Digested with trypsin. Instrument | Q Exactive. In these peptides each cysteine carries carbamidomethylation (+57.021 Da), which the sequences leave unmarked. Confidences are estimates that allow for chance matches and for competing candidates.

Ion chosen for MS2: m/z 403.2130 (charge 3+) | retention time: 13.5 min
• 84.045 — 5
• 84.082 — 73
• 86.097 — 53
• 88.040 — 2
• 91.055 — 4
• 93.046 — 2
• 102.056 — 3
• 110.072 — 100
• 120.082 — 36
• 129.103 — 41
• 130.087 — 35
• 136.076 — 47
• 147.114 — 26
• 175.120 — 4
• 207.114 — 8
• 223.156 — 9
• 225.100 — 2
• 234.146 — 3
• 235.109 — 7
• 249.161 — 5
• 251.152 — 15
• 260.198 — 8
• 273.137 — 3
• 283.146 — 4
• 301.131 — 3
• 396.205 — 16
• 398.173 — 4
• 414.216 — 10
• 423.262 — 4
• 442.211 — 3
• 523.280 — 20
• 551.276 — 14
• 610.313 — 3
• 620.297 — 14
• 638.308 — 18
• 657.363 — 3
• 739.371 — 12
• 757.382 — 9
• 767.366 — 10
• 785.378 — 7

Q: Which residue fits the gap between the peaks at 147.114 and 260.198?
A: Subtraction gives 113.084, which matches the residue mass of leucine or isoleucine (L/I) (113.084).

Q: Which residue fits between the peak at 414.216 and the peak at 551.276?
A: Subtraction gives 137.060, which matches the residue mass of histidine (H) (137.059).

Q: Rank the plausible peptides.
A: HLYHSFYLK 99%

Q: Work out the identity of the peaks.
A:
* 110.07 = immonium H
* 84.08 = immonium K-NH3
* 86.10 = immonium L/I
* 136.08 = immonium Y
* 129.10 = y1-H2O
* 120.08 = immonium F
* 130.09 = y1-NH3
* 147.11 = y1
* 523.28 = a4
* 638.31 = b5
* 396.21 = b3-H2O
* 251.15 = b2
* 620.30 = b5-H2O
* 551.28 = b4
* 767.37 = b6-H2O
* 414.22 = b3
* 223.16 = a2
* 757.38 = a6
* 207.11 = SF-CO internal
* 260.20 = y2
* 785.38 = b6
* 235.11 = SF internal
* 398.17 = SFY internal
* 423.26 = y3
* 301.13 = YH internal
* 273.14 = YH-CO internal
* 610.31 = a5
* 657.36 = y5
* 225.10 = HS internal